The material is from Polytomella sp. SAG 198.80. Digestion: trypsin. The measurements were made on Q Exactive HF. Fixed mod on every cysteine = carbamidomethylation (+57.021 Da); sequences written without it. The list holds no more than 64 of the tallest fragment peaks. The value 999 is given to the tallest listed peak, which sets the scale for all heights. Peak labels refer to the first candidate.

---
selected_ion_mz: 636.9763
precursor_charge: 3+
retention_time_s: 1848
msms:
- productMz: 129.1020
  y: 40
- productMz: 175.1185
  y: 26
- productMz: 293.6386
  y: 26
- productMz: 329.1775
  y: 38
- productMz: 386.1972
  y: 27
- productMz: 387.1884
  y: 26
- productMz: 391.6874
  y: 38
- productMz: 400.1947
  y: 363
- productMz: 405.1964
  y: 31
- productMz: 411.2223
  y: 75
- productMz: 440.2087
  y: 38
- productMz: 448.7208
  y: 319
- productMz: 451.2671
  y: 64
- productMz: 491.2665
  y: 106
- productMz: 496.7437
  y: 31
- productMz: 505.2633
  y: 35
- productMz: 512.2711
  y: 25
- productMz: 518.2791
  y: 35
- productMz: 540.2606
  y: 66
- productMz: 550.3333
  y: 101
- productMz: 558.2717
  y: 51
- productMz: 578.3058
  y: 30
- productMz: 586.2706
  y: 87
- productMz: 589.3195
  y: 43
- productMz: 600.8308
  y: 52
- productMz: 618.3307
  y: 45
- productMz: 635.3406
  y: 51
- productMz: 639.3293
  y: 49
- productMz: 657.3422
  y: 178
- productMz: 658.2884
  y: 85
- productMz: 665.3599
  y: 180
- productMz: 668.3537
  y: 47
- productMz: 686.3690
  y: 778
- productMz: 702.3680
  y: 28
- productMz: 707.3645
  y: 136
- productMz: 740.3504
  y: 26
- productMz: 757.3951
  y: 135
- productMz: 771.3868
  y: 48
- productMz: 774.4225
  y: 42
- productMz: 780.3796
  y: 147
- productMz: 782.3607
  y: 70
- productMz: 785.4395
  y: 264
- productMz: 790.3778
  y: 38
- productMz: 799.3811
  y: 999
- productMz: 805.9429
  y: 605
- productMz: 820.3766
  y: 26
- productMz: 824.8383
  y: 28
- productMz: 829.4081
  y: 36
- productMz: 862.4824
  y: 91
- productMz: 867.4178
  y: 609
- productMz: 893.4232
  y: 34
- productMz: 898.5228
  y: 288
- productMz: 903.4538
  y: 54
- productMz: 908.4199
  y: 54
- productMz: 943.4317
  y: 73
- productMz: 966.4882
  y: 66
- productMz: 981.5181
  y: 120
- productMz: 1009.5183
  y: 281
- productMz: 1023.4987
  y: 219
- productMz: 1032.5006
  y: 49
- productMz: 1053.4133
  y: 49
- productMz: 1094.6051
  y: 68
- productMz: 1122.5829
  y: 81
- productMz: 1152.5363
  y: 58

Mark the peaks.
mz,ion
175.1185,y1
451.2671,y3
550.3333,y4
665.3599,y5
780.3796,y6
867.4178,y7
966.4882,y8
1023.4987,y9
1152.5363,y10
943.4317,b9
740.3504,b7-NH3

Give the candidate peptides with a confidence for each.
DKEGLDVEGVSDDVIYR
ID confidence: near certain
Probably mixed in: HRYEVNPLIVPALEEK, charge 3, m/z 636.35; its peaks: y3 405.1964, y4 518.2791, b4 586.2706, y5 589.3195, y6 686.3690, y7 785.4395, b6 799.3811, y8 898.5228, b8 1009.5183